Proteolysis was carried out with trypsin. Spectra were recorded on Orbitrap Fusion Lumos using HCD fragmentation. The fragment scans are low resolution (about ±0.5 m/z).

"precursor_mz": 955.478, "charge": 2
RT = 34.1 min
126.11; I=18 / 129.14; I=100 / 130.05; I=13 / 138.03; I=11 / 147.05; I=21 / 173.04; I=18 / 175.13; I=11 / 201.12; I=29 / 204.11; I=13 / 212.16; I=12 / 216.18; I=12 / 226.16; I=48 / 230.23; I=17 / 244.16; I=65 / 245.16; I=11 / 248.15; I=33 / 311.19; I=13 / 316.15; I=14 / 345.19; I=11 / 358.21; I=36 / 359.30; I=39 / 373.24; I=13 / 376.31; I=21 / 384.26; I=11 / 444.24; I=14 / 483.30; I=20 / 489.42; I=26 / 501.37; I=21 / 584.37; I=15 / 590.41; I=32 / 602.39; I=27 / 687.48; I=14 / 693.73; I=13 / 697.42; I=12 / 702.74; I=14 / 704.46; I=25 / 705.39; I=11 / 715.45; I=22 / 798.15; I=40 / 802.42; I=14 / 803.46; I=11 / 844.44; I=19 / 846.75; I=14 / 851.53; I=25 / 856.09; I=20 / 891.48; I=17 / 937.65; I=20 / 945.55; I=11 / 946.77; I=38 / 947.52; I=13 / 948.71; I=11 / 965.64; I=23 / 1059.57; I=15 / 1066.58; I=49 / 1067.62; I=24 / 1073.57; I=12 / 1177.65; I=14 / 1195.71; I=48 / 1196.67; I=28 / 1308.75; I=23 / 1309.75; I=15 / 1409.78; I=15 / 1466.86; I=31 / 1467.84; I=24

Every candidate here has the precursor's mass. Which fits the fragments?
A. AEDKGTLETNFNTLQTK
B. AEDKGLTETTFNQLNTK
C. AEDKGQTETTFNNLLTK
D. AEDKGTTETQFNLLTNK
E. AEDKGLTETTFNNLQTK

The answer is AEDKGTLETNFNTLQTK, option A. Compare the matched b and y ions: 24 for A, 17 for B, 12 for C, 13 for D and 19 for E.

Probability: 99%
Peaks accounted for: 129.14 y1-18; 1066.58 y9; 1195.71 y10; 798.15 y14^2; 359.30 y3-17; 946.77 prec-18^2; 248.15 y2; 590.41 y5; 1466.86 y13; 201.12 b2; 1196.67 y10 13C; 602.39 b6; 489.42 y4; 851.53 y7; 704.46 y6; 1467.84 y13 13C; 1067.62 y9 13C; 965.64 y8; 1308.75 y11; 715.45 b7; 376.31 y3; 501.37 b5; 147.05 y1; 483.30 b5-18; 844.44 b8; 230.23 y2-18; 1059.57 b10; 1409.78 y12; 584.37 b6-18; 1309.75 y11 13C; 316.15 b3; 1177.65 y10-18; 687.48 a7 or y6-17; 444.24 b4; 697.42 b7-18; 705.39 y6 13C; 945.55 b9